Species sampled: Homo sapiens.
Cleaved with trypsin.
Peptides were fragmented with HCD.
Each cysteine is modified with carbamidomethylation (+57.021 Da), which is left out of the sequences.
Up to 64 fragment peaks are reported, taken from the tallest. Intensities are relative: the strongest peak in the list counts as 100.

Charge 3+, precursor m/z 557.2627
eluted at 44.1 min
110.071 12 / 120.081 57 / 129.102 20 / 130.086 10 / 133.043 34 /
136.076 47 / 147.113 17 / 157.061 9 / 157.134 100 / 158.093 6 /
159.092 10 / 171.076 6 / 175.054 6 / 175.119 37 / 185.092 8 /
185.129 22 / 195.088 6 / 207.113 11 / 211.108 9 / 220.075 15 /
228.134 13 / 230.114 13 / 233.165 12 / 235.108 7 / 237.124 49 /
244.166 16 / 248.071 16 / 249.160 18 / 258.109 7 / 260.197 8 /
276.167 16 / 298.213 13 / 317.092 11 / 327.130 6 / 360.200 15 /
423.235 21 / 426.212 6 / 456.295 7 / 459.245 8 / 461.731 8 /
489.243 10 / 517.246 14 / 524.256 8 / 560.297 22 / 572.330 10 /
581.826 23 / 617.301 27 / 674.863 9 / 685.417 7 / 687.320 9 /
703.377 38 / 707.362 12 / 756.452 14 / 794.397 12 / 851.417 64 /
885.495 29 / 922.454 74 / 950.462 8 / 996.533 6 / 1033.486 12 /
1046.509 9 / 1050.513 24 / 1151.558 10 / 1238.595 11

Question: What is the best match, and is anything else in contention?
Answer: AICSSTQAGSFHFTR
Confidence: almost certain
Competing matches: n/a

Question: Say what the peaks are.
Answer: 175.119 [y1], 276.167 [y2], 423.235 [y3], 560.297 [y4], 707.362 [y5], 794.397 [y6], 851.417 [y7], 426.212 [y7²⁺], 922.454 [y8], 461.731 [y8²⁺], 1050.513 [y9], 1151.558 [y10], 1238.595 [y11], 185.129 [b2], 158.093 [y1-NH3], 1033.486 [y9-NH3], 517.246 [y9-NH3²⁺], 157.134 [a2], 207.113 [int SF-CO], 220.075 [int CS-CO], 230.114 [int TQ], 235.108 [int SF], 248.071 [int CS], 110.071 [H immonium], 120.081 [F immonium], 133.043 [C(cam) immonium]